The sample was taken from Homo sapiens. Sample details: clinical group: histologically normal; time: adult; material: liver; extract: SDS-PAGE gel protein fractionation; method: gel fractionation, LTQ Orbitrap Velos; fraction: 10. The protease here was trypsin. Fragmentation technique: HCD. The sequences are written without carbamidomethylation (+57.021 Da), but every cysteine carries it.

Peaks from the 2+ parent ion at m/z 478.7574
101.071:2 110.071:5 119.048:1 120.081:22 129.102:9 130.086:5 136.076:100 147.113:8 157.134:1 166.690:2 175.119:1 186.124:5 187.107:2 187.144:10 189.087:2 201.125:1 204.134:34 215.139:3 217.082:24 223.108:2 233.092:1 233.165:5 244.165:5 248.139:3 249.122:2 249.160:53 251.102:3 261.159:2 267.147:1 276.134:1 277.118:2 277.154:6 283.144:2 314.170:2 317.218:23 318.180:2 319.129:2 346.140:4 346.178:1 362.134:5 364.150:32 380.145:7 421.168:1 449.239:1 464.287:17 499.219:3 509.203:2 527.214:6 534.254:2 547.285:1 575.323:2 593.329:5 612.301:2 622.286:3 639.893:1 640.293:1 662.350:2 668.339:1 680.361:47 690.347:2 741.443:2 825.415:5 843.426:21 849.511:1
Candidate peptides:
#1 LYSEFLGK (70%)
#2 LYSQ(+0.98)FLGK (20%)
Different peptides fit this precursor.
Neutral mass: 955.500 Da
Peak labels (top candidate): 120.081 -> Imm-F, 129.102 -> y1-H2O, 130.086 -> y1-NH3, 136.076 -> Imm-Y, 147.113 -> y1, 186.124 -> y2-H2O, 187.107 -> y2-NH3, 189.087 -> internal-SE-CO, 204.134 -> y2, 217.082 -> internal-SE, 223.108 -> internal-YS-CO, 233.092 -> internal-YS-H2O, 233.165 -> internal-FL-CO, 249.122 -> internal-EF-CO, 249.160 -> a2, 251.102 -> internal-YS, 261.159 -> internal-FL, 277.118 -> internal-EF, 277.154 -> b2, 317.218 -> y3, 318.180 -> internal-FLG, 346.140 -> internal-SEF-H2O, 346.178 -> b3-H2O, 362.134 -> internal-YSE-H2O, 364.150 -> internal-SEF, 380.145 -> internal-YSE, 464.287 -> y4, 527.214 -> internal-YSEF, 575.323 -> y5-H2O, 593.329 -> y5, 612.301 -> a5, 622.286 -> b5-H2O, 640.293 -> b5, 662.350 -> y6-H2O, 680.361 -> y6, 825.415 -> y7-H2O, 843.426 -> y7